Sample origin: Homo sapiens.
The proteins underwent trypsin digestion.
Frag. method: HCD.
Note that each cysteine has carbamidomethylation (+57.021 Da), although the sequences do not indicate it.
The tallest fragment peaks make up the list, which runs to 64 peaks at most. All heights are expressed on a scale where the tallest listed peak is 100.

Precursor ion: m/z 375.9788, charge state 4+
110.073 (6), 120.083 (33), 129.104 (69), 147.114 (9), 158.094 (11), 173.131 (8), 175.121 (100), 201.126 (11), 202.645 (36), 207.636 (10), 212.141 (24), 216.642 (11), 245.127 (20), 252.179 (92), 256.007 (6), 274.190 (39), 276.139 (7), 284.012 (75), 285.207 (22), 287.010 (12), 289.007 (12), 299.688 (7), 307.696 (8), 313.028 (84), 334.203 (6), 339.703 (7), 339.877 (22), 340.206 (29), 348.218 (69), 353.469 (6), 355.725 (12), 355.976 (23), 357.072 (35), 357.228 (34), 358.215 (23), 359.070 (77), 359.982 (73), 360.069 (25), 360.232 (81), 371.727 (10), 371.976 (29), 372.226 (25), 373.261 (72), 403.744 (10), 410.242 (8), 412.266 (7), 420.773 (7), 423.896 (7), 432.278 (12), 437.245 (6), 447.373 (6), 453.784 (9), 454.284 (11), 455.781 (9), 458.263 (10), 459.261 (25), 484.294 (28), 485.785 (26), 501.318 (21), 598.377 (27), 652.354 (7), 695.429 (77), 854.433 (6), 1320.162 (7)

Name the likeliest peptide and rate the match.
RKFVM[+15.9949]KPPQVVR, probability 0.99

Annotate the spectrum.
F immonium	120.08
y1-NH3+	158.09
y1+	175.12
b3-H2O++	207.64
b3++	216.64
y2+	274.19
b2+	285.21
y5++	299.69
b8+++	334.20
y6-NH3++	339.70
y6++	348.22
p-CH4SO++++	359.98
p-CH4SO++++ iso1	360.23
p-NH3++++	371.73
y3+	373.26
b6++	403.74
y7++	412.27
b3+	432.28
y8-CH4SO++	453.78
y4-NH3+	484.29
y8++	485.79
y4+	501.32
y5+	598.38
y6+	695.43